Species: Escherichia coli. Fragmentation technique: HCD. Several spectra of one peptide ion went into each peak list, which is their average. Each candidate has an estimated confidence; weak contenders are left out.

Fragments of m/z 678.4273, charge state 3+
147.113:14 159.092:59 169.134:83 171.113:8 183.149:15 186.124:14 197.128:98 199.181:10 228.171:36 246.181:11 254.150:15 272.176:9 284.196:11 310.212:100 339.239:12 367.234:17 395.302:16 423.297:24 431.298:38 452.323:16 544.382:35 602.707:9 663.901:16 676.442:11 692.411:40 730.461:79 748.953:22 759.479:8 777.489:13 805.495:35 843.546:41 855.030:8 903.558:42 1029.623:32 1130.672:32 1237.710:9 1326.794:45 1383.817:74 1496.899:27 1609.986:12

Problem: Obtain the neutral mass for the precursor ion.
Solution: That works out to 2032.260 Da: (m/z − 1.00728) × 3.

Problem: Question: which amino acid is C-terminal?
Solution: That is lysine (K).

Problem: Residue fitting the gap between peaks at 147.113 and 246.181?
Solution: With a residue mass of 99.068, valine (V) matches the gap of 99.068.

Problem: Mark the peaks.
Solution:
mz,ion
147.113,y1
246.181,y2
431.298,y4
544.382,y5
730.461,y6
843.546,y7
1029.623,y8
1130.672,y9
1326.794,y11
663.901,y11^2
1383.817,y12
692.411,y12^2
1496.899,y13
748.953,y13^2
1609.986,y14
805.495,y14^2
855.030,y15^2
903.558,y16^2
602.707,y16^3
228.171,b2
169.134,int(PV-28)
171.113,int(LG)
186.124,int(GK)
197.128,int(PV)
254.150,int(GPV)
284.196,int(LLG)
310.212,int(PVL)
367.234,int(LGPV)
423.297,int(PVLL)
159.092,W immonium

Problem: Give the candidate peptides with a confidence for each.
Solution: VKPVLLGPVTWLWLGKVK
Confidence in the match: 0.99